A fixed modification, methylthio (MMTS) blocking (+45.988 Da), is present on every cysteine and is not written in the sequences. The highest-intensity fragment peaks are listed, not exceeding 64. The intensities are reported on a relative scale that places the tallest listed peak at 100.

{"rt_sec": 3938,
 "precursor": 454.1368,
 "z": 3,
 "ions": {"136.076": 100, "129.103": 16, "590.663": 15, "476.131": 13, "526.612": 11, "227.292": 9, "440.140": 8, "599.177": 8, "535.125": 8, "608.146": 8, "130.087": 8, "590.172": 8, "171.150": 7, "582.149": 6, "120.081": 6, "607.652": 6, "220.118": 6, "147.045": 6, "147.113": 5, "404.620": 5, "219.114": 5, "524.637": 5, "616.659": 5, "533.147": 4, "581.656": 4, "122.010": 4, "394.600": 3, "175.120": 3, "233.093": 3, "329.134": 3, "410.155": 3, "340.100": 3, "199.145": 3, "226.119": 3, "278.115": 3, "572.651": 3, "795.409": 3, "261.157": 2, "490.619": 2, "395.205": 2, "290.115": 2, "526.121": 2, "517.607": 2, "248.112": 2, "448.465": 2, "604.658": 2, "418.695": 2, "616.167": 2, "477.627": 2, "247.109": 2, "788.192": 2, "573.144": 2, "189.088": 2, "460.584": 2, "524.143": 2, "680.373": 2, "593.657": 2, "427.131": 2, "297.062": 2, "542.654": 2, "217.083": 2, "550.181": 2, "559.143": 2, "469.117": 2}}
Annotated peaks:
ion	m/z
y(1) +K	147.113
y(2) +N	261.157
y(3) +C	410.155
y(7)^2	477.627
y(9)^2 +NE	599.177
b(2) +YN	278.115
y(1)-18	129.103
y(1)-17	130.087
y(7)-17^2	469.117
y(8)-18^2	533.147
y(9)-18^2	590.172
y(9)-17^2	590.663
prec-17^3	448.465
immonium Y	136.076
Sequence: YNECIEDCNK, carrying a calcium ion in place of two protons (+37.947 Da) at an undetermined site, 0.90

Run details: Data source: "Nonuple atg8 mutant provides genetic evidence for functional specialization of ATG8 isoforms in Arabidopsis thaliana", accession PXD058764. Source organism: Arabidopsis thaliana. Sample conditions: strain: Col-0; material: seedlings, 7-day-old; extract: streptavidin pull-down of biotinylated proteins, on-bead trypsin digest. Proteins were subjected to digestion with trypsin. Acquisition details: instrument Orbitrap Exploris 480, fragmentation HCD.